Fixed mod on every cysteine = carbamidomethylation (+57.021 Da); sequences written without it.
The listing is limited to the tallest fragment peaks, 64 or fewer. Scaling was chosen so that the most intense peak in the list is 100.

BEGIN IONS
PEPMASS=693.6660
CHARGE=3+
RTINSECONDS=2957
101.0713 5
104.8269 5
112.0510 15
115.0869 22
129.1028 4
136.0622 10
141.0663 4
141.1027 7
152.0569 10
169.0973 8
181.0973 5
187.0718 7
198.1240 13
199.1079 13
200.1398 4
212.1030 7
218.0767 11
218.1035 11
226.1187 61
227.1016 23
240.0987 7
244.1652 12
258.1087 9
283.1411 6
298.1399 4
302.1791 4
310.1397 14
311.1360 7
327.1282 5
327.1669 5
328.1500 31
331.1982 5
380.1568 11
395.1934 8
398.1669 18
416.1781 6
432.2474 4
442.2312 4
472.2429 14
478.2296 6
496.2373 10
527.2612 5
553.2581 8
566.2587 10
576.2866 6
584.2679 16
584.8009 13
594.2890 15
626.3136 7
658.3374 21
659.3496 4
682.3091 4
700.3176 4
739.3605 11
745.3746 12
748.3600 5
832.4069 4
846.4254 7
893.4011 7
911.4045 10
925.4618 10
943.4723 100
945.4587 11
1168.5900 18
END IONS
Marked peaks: 244.17: y2 | 331.20: y3 | 432.25: y4 | 658.34: y6 | 745.37: y7 | 846.43: y8 | 943.47: y9 | 472.24: y9 2+ | 1168.59: y11 | 584.80: y11 2+ | 748.36: y14 2+ | 832.41: y16 2+ | 187.07: b2 | 258.11: b3 | 416.18: b5 | 584.27: b7 | 911.40: b10 | 129.10: y1-H2O | 925.46: y9-H2O | 527.26: y10-H2O 2+ | 576.29: y11-NH3 2+ | 626.31: y12-H2O 2+ | 739.36: y14-H2O 2+ | 240.10: b3-H2O | 311.14: b4-H2O | 398.17: b5-H2O | 566.26: b7-H2O | 893.40: b10-H2O | 141.10: int. PA-CO | 169.10: int. PA | 181.10: int. TP-H2O | 198.12: int. PQ-CO | 199.11: int. TP | 226.12: int. PQ | 227.10: int. PE | 298.14: int. APE | 310.14: int. PET-H2O | 327.17: int. TPQ | 328.15: int. PET | 395.19: int. PAPE | 496.24: int. PAPET | 553.26: int. PETPQ | 101.07: imm. Q
Match: EGAASPAPETPQPTSPETSPK
Certainty: 0.99
Not ruled out: none
Calculated monoisotopic mass: 2077.9804 Da | Precursor error: -2.0 ppm | Matched intensity: 77% | Backbone bonds with an ion: 12 of 20 | Species: Homo sapiens | Observed mass: 2077.976 Da | Stretches of unproven order: E1-G2, A4-S5, P6-A7, P8-T10, P11-Q12, P16-E17, P20-K21

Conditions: Source species: Homo sapiens. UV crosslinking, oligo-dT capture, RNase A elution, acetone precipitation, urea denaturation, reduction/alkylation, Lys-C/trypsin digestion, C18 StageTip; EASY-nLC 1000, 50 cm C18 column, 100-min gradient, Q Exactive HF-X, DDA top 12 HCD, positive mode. The sample: material: induced regulatory CD4+ T cells; treatment: UV crosslinking; extract: oligo-dT RNA interactome capture eluate, RNase treated. Enzyme used for proteolysis: trypsin. Fragmented using HCD.